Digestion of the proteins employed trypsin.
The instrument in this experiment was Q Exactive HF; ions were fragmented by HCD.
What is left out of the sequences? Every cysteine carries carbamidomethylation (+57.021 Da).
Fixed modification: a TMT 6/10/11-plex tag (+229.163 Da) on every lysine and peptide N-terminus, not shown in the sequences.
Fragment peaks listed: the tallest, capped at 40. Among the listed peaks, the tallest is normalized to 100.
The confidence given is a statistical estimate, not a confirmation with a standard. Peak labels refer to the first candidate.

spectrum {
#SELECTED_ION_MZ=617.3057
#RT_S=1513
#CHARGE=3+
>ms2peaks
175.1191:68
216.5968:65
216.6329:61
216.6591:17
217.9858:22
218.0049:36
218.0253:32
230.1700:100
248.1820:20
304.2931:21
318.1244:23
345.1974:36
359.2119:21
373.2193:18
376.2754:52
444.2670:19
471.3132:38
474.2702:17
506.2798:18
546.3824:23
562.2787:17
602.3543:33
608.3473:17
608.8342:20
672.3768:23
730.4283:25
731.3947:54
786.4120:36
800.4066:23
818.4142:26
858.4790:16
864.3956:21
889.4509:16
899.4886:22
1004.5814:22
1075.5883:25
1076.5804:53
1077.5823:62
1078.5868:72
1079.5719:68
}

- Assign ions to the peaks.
  - 175.1191: y1
- 373.2193: y3
- 474.2702: y4
- 864.3956: y7
- 471.3132: b2
- 602.3543: b3
- 731.3947: b4
- 230.1700: cleaved tag

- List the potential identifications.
  QLMESPANEM[+15.9949]TPTR
How sure: confident, 99%

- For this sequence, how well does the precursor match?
  Since the calculated m/z is 617.3044, the error works out to +2.2 ppm.

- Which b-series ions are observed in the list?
  b2, b3 and b4.